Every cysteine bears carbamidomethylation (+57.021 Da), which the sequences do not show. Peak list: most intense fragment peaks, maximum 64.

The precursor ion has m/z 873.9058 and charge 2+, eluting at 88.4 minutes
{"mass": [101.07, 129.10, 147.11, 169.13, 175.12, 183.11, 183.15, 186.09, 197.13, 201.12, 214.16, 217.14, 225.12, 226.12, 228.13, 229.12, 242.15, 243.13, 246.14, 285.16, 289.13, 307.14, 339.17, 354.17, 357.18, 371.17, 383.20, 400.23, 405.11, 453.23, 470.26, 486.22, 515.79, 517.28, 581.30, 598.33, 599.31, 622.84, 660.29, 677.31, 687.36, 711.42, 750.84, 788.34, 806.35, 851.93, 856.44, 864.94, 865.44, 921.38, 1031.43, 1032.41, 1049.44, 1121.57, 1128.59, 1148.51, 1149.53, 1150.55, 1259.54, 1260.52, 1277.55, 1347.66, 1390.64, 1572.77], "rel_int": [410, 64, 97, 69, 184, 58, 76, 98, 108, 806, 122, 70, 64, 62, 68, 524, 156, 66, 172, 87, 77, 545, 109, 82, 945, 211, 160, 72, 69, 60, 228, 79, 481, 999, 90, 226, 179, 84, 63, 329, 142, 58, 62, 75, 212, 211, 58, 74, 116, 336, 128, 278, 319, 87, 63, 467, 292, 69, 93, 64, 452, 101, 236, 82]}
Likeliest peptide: DLQIEVQDECPICK
Assignment confidence: very high, 99%
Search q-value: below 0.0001 | Species: Helicobacter cinaedi | Order not fixed by the main ion series: D1-L2, P11-I12
Explained peaks: 101.07 [imm Q], 129.10 [y1-H2O], 147.11 [y1], 201.12 [a2], 214.16 [int. LQ-CO], 225.12 [int. IE-H2O], 228.13 [int. VQ], 229.12 [b2], 242.15 [int. LQ], 243.13 [int. IE], 289.13 [y2-H2O], 307.14 [y2], 339.17 [b3-H2O], 357.18 [b3], 371.17 [int. CPI], 405.11 [int. DEC], 453.23 [b4-NH3], 470.26 [b4], 517.28 [y4], 599.31 [b5], 660.29 [y5-NH3], 677.31 [y5], 750.84 [y12-H2O++], 788.34 [y6-H2O], 806.35 [y6], 921.38 [y7], 1031.43 [y8-H2O], 1032.41 [y8-NH3], 1049.44 [y8], 1148.51 [y9], 1259.54 [y10-H2O], 1260.52 [y10-NH3], 1277.55 [y10], 1390.64 [y11]
Looks chimeric with: LMEEVDRYIPTPQR (2+, m/z 873.95): 175.12 [y1], 400.23 [y3], 598.33 [y5], 711.42 [y6], 1347.66 [b11], 1572.77 [b13]

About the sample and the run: The sample was obtained from Helicobacter cinaedi CCUG 18818 = ATCC BAA-847. Sample details: strain: ATCC BAA-847. For digestion, trypsin was used. MS/MS acquired on Q Exactive HF.